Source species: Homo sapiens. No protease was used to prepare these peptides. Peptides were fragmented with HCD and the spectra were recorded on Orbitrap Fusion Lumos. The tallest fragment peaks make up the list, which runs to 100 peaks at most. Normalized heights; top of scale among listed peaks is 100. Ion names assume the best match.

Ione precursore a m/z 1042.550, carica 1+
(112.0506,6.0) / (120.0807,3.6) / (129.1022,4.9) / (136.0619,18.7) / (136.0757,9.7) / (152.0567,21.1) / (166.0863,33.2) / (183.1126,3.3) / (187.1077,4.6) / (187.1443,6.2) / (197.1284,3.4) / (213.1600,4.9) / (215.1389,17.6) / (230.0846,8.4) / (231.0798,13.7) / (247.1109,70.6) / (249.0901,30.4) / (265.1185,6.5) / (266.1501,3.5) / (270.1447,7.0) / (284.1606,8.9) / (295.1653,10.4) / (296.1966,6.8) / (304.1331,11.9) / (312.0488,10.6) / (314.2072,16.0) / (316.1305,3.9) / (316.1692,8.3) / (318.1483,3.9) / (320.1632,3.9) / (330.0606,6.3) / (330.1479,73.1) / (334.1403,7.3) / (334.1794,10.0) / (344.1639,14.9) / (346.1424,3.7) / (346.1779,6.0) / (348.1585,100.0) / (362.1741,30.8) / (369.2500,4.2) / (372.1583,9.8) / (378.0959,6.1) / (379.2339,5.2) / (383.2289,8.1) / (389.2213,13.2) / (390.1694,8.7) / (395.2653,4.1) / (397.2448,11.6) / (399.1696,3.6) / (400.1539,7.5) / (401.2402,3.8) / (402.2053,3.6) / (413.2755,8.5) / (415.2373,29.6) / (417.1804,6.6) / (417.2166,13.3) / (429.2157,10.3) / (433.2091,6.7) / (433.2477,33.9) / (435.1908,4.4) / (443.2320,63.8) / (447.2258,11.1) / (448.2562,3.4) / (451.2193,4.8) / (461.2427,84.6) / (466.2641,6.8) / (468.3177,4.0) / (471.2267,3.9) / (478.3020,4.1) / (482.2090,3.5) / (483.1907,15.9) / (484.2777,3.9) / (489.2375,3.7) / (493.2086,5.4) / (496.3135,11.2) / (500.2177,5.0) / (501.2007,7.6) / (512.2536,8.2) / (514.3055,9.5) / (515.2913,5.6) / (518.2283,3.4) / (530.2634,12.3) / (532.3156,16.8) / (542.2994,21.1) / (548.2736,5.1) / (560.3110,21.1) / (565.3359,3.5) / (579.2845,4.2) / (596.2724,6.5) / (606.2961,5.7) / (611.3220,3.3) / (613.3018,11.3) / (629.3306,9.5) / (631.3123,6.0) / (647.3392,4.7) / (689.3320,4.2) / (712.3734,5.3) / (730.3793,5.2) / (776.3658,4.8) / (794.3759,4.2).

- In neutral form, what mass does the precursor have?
  It comes to 1041.543 Da, via (m/z − 1.00728) × 1.

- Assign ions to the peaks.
  136.0757 -> imm(Y) | 183.1126 -> b2-CH4SO | 247.1109 -> b2 | 284.1606 -> b3-CH4SO | 295.1653 -> y2 | 296.1966 -> int. TLV-H2O | 314.2072 -> int. TLV | 320.1632 -> a3 | 344.1639 -> int. M[Oxidation]TL-H2O | 348.1585 -> b3 | 362.1741 -> int. M[Oxidation]TL | 397.2448 -> b4-CH4SO | 401.2402 -> int. TLVS | 433.2477 -> a4 | 443.2320 -> b4-H2O | 451.2193 -> int. VSTY | 461.2427 -> b4 | 496.3135 -> b5-CH4SO | 532.3156 -> a5 | 542.2994 -> b5-H2O | 560.3110 -> b5 | 629.3306 -> b6-H2O | 647.3392 -> b6 | 730.3793 -> b7-H2O

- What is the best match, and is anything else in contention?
  VM[Oxidation]TLVSTYL
Probability correct: 99%
Not ruled out: none found

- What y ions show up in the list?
  y2.

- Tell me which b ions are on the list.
  b2, b3, b4, b5 and b6.

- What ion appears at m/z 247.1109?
  That peak, m/z 247.1109, is b2: the first 2 residues (VM), charge 1+.